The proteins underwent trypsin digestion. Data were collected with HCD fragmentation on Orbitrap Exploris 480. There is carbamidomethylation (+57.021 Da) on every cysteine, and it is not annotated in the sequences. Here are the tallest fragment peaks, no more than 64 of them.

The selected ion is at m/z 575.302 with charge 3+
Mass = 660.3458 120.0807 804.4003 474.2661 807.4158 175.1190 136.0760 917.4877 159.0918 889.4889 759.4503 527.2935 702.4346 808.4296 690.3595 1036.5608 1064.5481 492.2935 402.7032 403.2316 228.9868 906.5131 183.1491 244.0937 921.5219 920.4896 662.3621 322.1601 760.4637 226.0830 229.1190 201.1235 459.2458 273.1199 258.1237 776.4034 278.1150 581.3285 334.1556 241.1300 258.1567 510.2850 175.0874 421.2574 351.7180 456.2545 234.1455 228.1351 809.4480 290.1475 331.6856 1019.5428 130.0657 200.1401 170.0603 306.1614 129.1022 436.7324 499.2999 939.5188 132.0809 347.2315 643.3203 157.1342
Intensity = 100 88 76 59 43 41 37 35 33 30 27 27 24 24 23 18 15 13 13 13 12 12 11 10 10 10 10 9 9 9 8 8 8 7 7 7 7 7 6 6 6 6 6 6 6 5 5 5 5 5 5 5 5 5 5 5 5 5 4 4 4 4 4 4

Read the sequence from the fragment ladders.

A neutral mass of 1722.884 Da follows from the precursor at m/z 575.302 with charge 3+.

y series, read from the C-terminus, starting from water plus a proton (19.018):
y1 175.1190: +156.1012 = R
y2 290.1475: +115.0285 = D
y3 403.2316: +113.0841 = L/I
y4 474.2661: +71.0345 = A
y5 660.3458: +186.0797 = W
y6 807.4158: +147.0700 = F
y7 920.4896: +113.0738 = L/I
MH+ - last y ion: 803.40 = a stretch of undetermined residues

Take a proton (1.007) as the start and read the b series from the N-terminus:
b2 258.1567: +257.1494 = a gap that may be E + K, or R + T (this step gives no order)
b4 456.2545: +198.0978 = a gap that may be P + T (this step gives no order)
b5 527.2935: +71.0390 = A
b6 690.3595: +163.0660 = Y
b7 804.4003: +114.0408 = N
b8 917.4877: +113.0874 = L/I
b9 1064.5481: +147.0604 = F

What the steps support is [gap 257.1494][gap 198.0978]AYNLFWALDR; they leave the rest open. L stands for leucine or isoleucine, which have the same mass.

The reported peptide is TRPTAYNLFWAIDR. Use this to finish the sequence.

257.1494 = TR (calculated 257.149)
198.0978 = PT (calculated 198.100)
Total: 1722.884 Da calculated, 1722.884 Da from the precursor.

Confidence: 0.99
Fragment matches: 120.08 immonium F; 136.08 immonium Y; 159.09 immonium W; 175.12 y1; 200.14 int(NL-CO); 201.12 int(ID-CO); 228.14 int(NL); 229.12 int(ID); 241.13 b2-NH3; 258.12 int(WA); 258.16 b2; 273.12 y2-NH3; 278.12 int(YN); 290.15 y2; 306.16 int(FW-CO); 322.16 y5-NH3++; 334.16 int(FW); 402.70 b7++; 403.23 y3; 456.25 b4; 459.25 b8++; 474.27 y4; 499.30 a5; 527.29 b5; 643.32 y5-NH3; 660.35 y5; 662.36 a6; 690.36 b6; 776.40 a7; 804.40 b7; 807.42 y6; 889.49 a8; 917.49 b8; 920.49 y7; 1036.56 a9; 1064.55 b9
Likely interfering peptide: ENFGPIAVFR/2 at m/z 575.31, with 244.09 b2; 421.26 y3; 492.29 y4; 702.43 y6; 759.45 y7